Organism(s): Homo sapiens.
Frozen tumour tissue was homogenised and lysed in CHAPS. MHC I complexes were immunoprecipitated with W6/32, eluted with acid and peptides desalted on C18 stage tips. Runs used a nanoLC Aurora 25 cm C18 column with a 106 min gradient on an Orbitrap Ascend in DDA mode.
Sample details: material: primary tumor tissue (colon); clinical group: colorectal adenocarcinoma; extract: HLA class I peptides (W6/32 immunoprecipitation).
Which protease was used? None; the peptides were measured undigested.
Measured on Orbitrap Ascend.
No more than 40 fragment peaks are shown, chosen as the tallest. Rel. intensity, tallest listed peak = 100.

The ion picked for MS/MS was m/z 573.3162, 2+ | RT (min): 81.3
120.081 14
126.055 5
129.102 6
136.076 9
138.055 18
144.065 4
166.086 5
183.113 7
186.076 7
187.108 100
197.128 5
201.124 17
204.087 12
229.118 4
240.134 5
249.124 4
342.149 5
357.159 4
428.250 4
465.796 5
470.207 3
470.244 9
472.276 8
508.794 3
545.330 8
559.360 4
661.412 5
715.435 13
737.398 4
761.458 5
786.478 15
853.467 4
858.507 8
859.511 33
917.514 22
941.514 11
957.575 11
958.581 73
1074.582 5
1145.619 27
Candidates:
1. EVMAGLGVEKL (very strong)
Molecular formula: C50H88N12O16S | Theoretical neutral mass: 1144.6162 Da | Error: +1.4 ppm | Share of listed intensity explained: 23% | Bonds covered: 5 of 10 | Protein: Stalled ribosome sensor GCN1 (GCN1, Q92616) | Species: Homo sapiens | Precursor neutral mass: 1144.618 Da | Residues whose order the peaks leave open: G5-L6, G7-L11
Fragment ions:
- 545.330: y5+
- 715.435: y7+
- 786.478: y8+
- 917.514: y9+
- 508.794: y10++
- 229.118: b2+
- 342.149: b3-H2O+
- 470.207: b5-H2O+
- 201.124: a2+
- 1145.619: precursor+